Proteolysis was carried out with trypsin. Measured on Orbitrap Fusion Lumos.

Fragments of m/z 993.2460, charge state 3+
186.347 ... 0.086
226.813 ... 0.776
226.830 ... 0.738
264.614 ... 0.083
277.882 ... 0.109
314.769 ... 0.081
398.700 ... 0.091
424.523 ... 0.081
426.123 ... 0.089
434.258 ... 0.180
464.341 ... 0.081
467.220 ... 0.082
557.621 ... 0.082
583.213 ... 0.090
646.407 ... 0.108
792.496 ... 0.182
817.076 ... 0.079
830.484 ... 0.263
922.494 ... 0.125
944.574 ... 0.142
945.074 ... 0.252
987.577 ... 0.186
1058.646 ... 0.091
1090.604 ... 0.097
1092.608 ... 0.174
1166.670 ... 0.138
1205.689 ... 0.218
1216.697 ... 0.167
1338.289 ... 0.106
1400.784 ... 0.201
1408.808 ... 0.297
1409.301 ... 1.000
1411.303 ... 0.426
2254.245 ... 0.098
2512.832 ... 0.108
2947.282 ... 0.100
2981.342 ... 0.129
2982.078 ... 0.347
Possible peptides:
- [TMTpro]-EIVSELDK[TMTpro]HIIGQDNAK[TMTpro]R [90%]
Chemical formula: C112[13C]21H224N30[15N]6O39
Theoretical neutral mass: 2976.7178 Da
Precursor mass error: -0.5 ppm
Explained intensity: 26%
Bond coverage: 8 of 17
Fragment matches:
- b_9²⁺, 830.484
- y_11²⁺ iso1, 945.074
- y_8, 1205.689
- prec-NH3³⁺, 987.577
- y_4, 792.496
- b_1, 434.258
- y_7, 1092.608
- y_11²⁺, 944.574
- y_15²⁺, 1166.670
- b_3, 646.407
- b_7, 1090.604
- y_13²⁺, 1058.646